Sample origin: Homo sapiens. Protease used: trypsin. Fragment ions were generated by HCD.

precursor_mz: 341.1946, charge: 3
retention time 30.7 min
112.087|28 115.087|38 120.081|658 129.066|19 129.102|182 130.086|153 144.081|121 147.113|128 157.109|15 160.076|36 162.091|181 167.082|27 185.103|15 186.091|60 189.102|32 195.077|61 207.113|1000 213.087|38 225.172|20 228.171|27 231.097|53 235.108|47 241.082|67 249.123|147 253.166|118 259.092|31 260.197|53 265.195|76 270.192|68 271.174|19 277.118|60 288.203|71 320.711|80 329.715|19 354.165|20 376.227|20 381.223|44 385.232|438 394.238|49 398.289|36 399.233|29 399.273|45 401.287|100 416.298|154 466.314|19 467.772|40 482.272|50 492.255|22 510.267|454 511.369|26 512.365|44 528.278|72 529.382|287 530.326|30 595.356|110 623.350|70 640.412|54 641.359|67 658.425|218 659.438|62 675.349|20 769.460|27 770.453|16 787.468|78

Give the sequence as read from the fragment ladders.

The precursor has m/z 341.1946 and charge 3+, which gives a neutral mass of 1020.562 Da.

With water plus a proton (19.018) as the starting point, the y ladder from the C-terminus reads:
y1 147.113: +128.095 = K
y2 260.197: +113.084 = L/I
y3 416.298: +156.101 = R
y4 529.382: +113.084 = L/I
y5 658.425: +129.043 = E
y6 787.468: +129.043 = E
The gap from the last y ion to the whole peptide (MH+) is 234.10, which corresponds to tentatively A + Y, or F + S, or H + P, order unknown

These singly charged ions give only part of the sequence: [234.10]EELRLK. Read L as L or I.

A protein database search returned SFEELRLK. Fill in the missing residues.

The gap of 234.10 is SF, calculated 234.100.
Calculated mass 1020.560 Da; observed 1020.562 Da.

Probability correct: 99%
Peaks accounted for: imm R-NH3 (112.087), imm F (120.081), y1-H2O (129.102), y1-NH3 (130.086), y1 (147.113), a2 (207.113), internal EE-CO (231.097), b2 (235.108), internal EE-H2O (241.082), internal FE-CO (249.123), internal EE (259.092), y2 (260.197), y4^2 (265.195), internal LR (270.192), internal FE (277.118), y5-H2O^2 (320.711), y5^2 (329.715), internal ELR-H2O (381.223), y6-H2O^2 (385.232), y6^2 (394.238), y3-H2O (398.289), internal ELR (399.233), y3-NH3 (399.273), y3 (416.298), y7^2 (467.772), y4-H2O (511.369), internal EELR (528.278), y4 (529.382), y5-H2O (640.412), y5 (658.425), y6-H2O (769.460), y6 (787.468)